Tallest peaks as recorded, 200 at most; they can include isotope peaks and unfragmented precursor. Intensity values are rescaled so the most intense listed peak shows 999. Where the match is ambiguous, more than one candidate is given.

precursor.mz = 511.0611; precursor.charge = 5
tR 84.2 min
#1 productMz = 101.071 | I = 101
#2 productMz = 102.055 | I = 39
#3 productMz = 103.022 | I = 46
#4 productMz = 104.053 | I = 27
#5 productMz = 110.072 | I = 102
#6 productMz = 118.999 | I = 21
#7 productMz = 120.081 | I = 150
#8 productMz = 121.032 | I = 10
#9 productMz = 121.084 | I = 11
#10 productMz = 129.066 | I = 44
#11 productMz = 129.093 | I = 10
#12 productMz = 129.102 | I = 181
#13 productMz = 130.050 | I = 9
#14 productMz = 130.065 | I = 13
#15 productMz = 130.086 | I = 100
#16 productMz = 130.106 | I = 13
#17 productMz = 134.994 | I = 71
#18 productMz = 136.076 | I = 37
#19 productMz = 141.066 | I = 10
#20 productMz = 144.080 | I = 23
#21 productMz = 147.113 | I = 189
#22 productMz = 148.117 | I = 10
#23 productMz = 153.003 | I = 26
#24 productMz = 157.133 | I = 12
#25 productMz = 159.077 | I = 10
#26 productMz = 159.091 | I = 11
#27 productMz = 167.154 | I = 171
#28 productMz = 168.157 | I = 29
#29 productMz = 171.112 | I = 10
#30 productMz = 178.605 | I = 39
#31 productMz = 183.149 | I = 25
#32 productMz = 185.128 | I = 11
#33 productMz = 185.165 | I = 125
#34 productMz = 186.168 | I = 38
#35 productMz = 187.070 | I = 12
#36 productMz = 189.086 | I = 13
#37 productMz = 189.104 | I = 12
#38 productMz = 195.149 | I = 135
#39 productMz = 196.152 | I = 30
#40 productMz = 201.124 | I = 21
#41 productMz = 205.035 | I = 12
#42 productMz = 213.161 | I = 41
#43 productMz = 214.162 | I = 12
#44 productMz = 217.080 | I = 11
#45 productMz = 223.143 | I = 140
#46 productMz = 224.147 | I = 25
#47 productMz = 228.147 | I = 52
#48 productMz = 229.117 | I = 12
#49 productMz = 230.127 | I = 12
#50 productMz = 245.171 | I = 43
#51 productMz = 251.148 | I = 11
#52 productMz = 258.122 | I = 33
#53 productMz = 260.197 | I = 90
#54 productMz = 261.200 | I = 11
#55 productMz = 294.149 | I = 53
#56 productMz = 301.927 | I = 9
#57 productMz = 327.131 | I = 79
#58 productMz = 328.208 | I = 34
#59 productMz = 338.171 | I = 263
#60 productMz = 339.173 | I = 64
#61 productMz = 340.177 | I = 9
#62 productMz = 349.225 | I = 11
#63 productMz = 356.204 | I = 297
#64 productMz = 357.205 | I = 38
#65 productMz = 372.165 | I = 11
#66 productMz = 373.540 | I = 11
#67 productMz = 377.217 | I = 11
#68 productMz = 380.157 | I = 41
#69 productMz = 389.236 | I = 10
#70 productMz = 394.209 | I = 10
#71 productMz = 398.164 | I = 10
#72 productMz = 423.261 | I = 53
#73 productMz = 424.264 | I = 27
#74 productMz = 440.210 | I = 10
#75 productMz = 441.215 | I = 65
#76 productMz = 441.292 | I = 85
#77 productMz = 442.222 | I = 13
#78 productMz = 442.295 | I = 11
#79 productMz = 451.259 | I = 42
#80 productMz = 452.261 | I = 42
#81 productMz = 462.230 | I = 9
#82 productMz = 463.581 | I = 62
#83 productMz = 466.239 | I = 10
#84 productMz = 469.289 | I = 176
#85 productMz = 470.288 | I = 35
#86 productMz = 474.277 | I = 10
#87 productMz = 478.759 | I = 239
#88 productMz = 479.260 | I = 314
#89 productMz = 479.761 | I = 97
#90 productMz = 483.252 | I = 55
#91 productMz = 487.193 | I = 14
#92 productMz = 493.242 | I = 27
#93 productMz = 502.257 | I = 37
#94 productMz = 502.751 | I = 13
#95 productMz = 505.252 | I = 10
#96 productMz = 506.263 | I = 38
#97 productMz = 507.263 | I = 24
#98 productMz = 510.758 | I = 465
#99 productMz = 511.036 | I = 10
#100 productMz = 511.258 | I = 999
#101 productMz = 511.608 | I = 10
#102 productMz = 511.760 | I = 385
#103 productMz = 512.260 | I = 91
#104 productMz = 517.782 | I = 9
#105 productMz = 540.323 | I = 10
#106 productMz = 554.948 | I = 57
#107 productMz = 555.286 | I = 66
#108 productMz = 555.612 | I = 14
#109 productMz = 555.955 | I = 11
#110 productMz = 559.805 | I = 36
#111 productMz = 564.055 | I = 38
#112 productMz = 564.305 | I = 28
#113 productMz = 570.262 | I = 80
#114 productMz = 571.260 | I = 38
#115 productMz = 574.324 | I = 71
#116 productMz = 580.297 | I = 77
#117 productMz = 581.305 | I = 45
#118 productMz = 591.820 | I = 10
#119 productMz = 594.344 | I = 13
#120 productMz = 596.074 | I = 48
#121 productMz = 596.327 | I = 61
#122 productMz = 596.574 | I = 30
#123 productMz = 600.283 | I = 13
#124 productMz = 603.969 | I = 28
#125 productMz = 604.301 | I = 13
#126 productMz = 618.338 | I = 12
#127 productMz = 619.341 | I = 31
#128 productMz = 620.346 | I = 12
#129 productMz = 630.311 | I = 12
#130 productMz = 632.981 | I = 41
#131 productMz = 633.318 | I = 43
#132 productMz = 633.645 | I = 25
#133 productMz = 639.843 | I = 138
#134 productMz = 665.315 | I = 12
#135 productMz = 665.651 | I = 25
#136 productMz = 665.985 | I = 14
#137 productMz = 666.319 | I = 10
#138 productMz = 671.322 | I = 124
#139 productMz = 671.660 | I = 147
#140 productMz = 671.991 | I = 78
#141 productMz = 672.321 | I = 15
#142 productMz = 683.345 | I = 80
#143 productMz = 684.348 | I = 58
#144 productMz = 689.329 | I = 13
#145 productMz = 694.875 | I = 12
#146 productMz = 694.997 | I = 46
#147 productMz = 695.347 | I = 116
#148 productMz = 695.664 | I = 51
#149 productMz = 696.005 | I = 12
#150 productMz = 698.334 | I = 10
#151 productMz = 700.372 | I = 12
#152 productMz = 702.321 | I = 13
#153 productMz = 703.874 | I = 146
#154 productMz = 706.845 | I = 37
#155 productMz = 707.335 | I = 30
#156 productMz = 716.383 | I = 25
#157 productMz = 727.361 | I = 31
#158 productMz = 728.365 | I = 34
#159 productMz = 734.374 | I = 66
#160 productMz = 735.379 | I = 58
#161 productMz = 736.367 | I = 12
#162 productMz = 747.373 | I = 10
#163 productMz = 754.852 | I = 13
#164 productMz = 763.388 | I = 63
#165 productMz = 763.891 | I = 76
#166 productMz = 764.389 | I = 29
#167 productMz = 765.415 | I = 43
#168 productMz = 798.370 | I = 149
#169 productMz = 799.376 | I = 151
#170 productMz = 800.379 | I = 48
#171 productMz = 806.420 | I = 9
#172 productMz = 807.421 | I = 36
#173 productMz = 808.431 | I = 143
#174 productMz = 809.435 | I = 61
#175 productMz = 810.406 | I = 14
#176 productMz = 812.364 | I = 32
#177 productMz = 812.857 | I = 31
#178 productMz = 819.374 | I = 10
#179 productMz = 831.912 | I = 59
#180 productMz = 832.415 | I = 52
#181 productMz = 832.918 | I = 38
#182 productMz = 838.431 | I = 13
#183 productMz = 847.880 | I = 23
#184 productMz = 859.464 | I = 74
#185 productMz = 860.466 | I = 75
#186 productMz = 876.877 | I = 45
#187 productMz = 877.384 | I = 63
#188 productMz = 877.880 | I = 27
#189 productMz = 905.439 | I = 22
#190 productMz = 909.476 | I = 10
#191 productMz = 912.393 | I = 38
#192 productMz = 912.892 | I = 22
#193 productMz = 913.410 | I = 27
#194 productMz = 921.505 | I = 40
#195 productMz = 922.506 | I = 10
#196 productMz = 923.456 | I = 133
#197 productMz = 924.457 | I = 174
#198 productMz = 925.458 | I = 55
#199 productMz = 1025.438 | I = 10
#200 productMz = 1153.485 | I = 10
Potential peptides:
- RAQLADSFHLQQFFRDSDELK: 99%
PTMs: none
Formula: C113H171N33O35
Calculated mass: 2550.2615 Da
Explained intensity: 26%
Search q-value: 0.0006
Source protein: Spectrin alpha chain, non-erythrocytic 1 (Sptan1, P16546)
Residues: 566-586
Organism: Mus musculus
Peak identities:
ion	m/z
immonium Q	101.071
immonium E	102.055
immonium H	110.072
immonium F	120.081
immonium F isotope	121.084
y_1-H2O	129.102
y_1-NH3	130.086
y_1	147.113
y_1 isotope	148.117
b_3 2+	178.605
b_2	228.147
y_2	260.197
y_2 isotope	261.200
a_3	328.208
b_3	356.204
b_3 isotope	357.205
SFH internal	372.165
y_3	389.236
a_4	441.292
a_4 isotope	442.295
b_4	469.289
b_4 isotope	470.288
DSFH internal	487.193
y_8 2+	505.252
b_5	540.323
y_13 3+	554.948
y_13 3+ isotope	555.286
y_14 3+	603.969
y_14 3+ isotope	604.301
y_15 3+	632.981
y_15 3+ isotope	633.318
y_16 3+	671.322
y_16 3+ isotope	671.660
y_16 3+ 2nd isotope	671.991
y_16 3+ 3rd isotope	672.321
b_17 3+	683.345
y_17 3+	694.997
y_11-NH3 2+	698.334
y_11 2+	706.845
y_12 2+	763.388
y_12 2+ isotope	763.891
y_12 2+ 2nd isotope	764.389
y_13 2+	831.912
y_13 2+ isotope	832.415
y_13 2+ 2nd isotope	832.918

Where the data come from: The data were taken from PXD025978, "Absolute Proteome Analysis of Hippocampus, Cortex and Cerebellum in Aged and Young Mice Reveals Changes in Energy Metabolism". Biological source: Mus musculus. Conditions of this sample: strain: C57BL/10J; extract: SDS lysate, MED FASP LysC and trypsin digest. The digesting enzyme was trypsin. Mass spectrometer Q Exactive HF, fragmentation HCD.